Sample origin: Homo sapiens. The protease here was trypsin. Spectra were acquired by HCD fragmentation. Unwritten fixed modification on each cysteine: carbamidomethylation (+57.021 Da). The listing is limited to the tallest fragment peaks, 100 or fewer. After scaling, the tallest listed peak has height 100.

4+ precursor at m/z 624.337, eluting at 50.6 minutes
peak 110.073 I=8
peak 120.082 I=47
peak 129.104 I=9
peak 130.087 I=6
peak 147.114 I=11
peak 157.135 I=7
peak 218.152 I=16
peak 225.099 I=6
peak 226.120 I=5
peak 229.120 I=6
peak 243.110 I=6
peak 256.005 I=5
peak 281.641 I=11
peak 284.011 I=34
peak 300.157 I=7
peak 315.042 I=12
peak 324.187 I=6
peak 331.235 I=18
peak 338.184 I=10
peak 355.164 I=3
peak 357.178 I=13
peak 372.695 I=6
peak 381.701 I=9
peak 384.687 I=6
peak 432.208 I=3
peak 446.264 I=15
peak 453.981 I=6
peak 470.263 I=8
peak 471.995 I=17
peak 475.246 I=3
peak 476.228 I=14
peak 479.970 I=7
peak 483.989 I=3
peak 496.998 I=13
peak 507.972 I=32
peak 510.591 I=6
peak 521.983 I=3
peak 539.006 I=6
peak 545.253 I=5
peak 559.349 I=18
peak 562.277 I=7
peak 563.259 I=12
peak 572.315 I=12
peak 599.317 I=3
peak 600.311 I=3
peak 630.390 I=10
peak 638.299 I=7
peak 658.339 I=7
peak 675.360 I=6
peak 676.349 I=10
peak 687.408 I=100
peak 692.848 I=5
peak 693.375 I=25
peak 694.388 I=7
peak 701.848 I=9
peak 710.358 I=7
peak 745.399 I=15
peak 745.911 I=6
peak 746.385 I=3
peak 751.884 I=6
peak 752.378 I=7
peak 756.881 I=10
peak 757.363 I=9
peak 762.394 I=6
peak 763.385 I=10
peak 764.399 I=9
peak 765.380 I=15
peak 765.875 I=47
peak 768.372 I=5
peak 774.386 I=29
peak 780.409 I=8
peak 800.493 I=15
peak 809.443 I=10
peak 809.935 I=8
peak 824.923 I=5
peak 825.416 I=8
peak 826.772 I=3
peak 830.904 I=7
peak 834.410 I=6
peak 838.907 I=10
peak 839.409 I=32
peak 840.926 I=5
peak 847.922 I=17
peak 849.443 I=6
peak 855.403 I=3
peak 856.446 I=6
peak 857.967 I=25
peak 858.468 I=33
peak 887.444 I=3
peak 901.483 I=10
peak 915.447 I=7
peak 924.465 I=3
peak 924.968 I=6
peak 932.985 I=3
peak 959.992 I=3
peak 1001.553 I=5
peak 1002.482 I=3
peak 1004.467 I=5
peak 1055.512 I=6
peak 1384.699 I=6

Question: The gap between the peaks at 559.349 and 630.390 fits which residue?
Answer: A residue mass of 71.037, that of alanine (A), matches the observed gap of 71.041.

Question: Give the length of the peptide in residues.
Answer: 22 residues.

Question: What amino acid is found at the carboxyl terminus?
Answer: K, lysine.

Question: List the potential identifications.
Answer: {"QNIHSLSPQEREQFLGALDLAK": "99%"}

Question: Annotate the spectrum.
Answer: y1 147.11 | y2 218.15 | y3 331.24 | y4 446.26 | y5 559.35 | y6 630.39 | y7 687.41 | y8 800.49 | y14++ 809.44 | y15++ 857.97 | y15+++ 572.32 | y16++ 901.48 | y18++ 1001.55 | b2 243.11 | b6 693.38 | b7 780.41 | b12++ 710.36 | b13++ 774.39 | b14++ 847.92 | b16++ 932.99 | y1-H2O 129.10 | y1-NH3 130.09 | y15-NH3++ 849.44 | b2-H2O 225.10 | b3-H2O 338.18 | b4-H2O 475.25 | b4-NH3 476.23 | b5-H2O 562.28 | b5-NH3 563.26 | b5-H2O++ 281.64 | b6-H2O 675.36 | b6-NH3 676.35 | b7-H2O 762.39 | b7-NH3 763.39 | b7-H2O++ 381.70 | b12-NH3++ 701.85 | b13-H2O++ 765.38 | b13-NH3++ 765.88 | b14-H2O++ 838.91 | b14-NH3++ 839.41 | b16-NH3++ 924.47 | b17-NH3++ 959.99 | internal PQ 226.12 | internal LD 229.12 | internal ALD 300.16 | internal PQE 355.16 | internal GALD 357.18 | internal PQEREQ 768.37 | H immonium 110.07 | F immonium 120.08 | y15++ isotope 858.47 | b16-NH3++ isotope 924.97

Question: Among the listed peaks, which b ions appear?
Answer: b2, b6, b7, b12, b13, b14 and b16.

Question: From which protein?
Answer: L-dopachrome tautomerase (DCT, P40126), residues 128 to 149.

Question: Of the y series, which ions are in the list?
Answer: y1, y2, y3, y4, y5, y6, y7, y8, y14, y15, y16 and y18.

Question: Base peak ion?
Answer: The signal at m/z 687.408 is annotated y7: the last 7 residues (GALDLAK), charge 1+.